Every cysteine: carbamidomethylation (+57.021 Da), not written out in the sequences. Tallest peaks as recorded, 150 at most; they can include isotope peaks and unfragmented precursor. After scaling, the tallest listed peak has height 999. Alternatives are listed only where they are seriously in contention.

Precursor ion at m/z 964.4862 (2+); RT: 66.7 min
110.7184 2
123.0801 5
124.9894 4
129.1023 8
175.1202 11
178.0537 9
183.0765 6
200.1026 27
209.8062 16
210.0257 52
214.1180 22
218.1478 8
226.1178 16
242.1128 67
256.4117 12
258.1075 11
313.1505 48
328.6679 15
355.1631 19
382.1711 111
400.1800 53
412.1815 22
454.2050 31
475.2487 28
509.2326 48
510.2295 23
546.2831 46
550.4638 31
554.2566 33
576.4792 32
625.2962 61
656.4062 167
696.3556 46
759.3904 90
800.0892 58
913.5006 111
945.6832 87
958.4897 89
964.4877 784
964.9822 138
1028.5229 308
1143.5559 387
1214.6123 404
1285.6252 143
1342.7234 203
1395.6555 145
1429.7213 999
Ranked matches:
- (fo)-NVASVSADKDQEPALVTR, probability 40%
- AQETAAAAAGQAQAAAADAAAK, probability 20%
- none of these, probability 40%
Explained peaks for the first candidate: 1429.7213 -> y13, 964.4877 -> parent 2+, 1028.5229 -> y9, 656.4062 -> y6, 964.9822 -> parent 2+ isotope, 913.5006 -> y8, 382.1711 -> b4-H2O, 242.1128 -> b2, 400.1800 -> b4, 313.1505 -> b3, 214.1180 -> a2, 258.1075 -> internal QE, 175.1202 -> y1

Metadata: Sample from Chlamydomonas reinhardtii. Lipid droplets isolated by sucrose gradient flotation from French-press lysed N-starved cells, detergent and salt washed, trypsin digested, nanoLC-MS/MS on Q Exactive HF, label-free. Sample details: material: isolated lipid droplets; treatment: nitrogen starvation; genotype: wild type. The digest was prepared with trypsin. The experiment used Q Exactive HF as its mass spectrometer.